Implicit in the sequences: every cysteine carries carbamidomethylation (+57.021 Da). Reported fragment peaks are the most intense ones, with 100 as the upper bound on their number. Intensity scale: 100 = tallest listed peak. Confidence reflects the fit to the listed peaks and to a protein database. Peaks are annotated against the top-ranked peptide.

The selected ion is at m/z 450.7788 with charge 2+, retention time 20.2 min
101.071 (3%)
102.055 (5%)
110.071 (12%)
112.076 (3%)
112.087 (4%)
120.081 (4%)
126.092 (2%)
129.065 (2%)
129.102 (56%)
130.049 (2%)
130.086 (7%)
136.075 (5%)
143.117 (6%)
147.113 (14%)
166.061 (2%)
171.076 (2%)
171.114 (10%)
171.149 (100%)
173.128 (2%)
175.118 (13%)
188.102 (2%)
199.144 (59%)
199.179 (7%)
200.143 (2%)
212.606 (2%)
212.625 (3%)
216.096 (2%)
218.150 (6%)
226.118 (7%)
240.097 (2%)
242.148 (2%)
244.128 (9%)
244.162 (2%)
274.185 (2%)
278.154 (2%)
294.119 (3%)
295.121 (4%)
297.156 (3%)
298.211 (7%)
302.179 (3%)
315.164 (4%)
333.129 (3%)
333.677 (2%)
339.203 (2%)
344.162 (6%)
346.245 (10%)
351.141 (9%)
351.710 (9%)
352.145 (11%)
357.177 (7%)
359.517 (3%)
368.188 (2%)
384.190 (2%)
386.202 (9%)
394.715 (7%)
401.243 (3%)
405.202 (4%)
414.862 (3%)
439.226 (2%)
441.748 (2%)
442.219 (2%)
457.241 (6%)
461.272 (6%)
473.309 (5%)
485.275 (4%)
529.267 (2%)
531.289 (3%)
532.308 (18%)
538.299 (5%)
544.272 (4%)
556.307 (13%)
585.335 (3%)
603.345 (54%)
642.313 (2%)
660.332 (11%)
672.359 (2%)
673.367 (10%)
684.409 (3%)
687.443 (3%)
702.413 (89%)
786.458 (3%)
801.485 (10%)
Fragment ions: 147.113 y1; 218.150 y2; 346.245 y3; 461.272 y4; 532.308 y5; 603.345 y6; 302.179 y6(2+); 702.413 y7; 351.710 y7(2+); 801.485 y8; 401.243 y8(2+); 199.144 b2; 298.211 b3; 129.102 y1-H2O; 130.086 y1-NH3; 585.335 y6-H2O; 684.409 y7-H2O; 171.149 a2; 143.117 int. VA-CO; 171.114 int. VA; 242.148 int. VAA; 244.128 int. DK; 315.164 int. ADK; 357.177 int. VAAD; 386.202 int. AADK
Match: VVVAADKAK
Estimated confidence: firm
Other contenders: none in contention
Modifications: none
Elemental formula: C40H73N11O12
Calculated monoisotopic mass: 899.5440 Da
Backbone bonds with an ion: 8 of 8
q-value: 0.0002
Protein: Titin (Ttn, A2ASS6)
Taxon: Mus musculus
Order not shown by the fragments: none

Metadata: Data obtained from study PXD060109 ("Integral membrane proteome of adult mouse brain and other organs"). The sample was sourced from Mus musculus. Digestion was done with trypsin.